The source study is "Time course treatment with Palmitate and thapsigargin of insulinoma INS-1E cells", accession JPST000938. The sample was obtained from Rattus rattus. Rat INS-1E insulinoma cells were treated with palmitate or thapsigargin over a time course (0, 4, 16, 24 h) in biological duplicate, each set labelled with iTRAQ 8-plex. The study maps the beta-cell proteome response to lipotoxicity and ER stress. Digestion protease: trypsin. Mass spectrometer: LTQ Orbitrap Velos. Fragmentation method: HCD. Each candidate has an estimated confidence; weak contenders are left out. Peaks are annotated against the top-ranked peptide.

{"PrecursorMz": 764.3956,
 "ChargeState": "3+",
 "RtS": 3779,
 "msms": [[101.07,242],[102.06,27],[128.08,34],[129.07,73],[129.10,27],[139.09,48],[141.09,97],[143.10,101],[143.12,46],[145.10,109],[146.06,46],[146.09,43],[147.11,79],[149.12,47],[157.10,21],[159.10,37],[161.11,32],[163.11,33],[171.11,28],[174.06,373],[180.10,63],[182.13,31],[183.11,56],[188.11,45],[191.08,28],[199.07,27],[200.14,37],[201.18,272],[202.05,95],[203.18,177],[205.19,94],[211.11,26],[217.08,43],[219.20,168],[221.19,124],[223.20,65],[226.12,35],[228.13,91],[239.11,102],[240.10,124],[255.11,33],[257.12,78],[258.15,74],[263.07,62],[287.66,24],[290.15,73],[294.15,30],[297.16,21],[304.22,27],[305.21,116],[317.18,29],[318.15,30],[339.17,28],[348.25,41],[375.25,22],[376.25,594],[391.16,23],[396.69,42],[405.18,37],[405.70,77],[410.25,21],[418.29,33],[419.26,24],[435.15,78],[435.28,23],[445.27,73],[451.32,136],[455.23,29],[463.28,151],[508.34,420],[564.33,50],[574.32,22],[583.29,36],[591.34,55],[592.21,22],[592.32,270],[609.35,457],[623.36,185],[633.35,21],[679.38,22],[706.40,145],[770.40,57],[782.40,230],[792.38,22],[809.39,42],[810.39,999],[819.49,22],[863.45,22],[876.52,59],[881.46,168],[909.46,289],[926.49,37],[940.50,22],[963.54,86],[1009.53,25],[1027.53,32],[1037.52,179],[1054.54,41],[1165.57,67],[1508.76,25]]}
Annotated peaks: 451.32 (y1 +K[+304.2054]); 508.34 (y2 +G); 623.36 (y3 +D); 770.40 (y4 +M[+15.9949]); 940.50 (y6 +GL); 1027.53 (y7 +S); 376.25 (b1 +[+304.2054]-A); 463.28 (b2 +S); 592.32 (b3 +E); 810.39 (b4 +W[+31.9898]); 909.46 (b5 +V); 1037.52 (b6 +Q); 1165.57 (b7 +Q); 706.40 (y4-CH4SO); 819.49 (y5-CH4SO); 876.52 (y6-CH4SO); 963.54 (y7-CH4SO); 1009.53 (y7-H2O); 445.27 (b2-H2O); 574.32 (b3-H2O); 792.38 (b4-H2O); 348.25 (a1); 435.28 (a2); 564.33 (a3); 782.40 (a4); 881.46 (a5); 258.15 (internal-SGL); 318.15 (internal-GLM[+15.9949]); 405.18 (internal-SGLM[+15.9949]); 435.15 (internal-SEW[+31.9898]); 101.07 (immonium Q); 102.06 (immonium E); 305.21 (tag ion)
Suggested sequence: [+304.2054]-ASEW[+31.9898]VQQVSGLM[+15.9949]DGK[+304.2054] - 90%
Modifications: an iTRAQ 8-plex tag on the N-terminus, dioxidation on W4, oxidation on M12 and an iTRAQ 8-plex tag on K15 | Chemical formula: C84[13C]14H159N25[15N]2O33S | Error: -3.3 ppm | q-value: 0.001 | Protein: Alanine--tRNA ligase, cytoplasmic (Aars1, P50475) | Protein positions: 916-930 | Order not fixed by the main ion series: G10-L11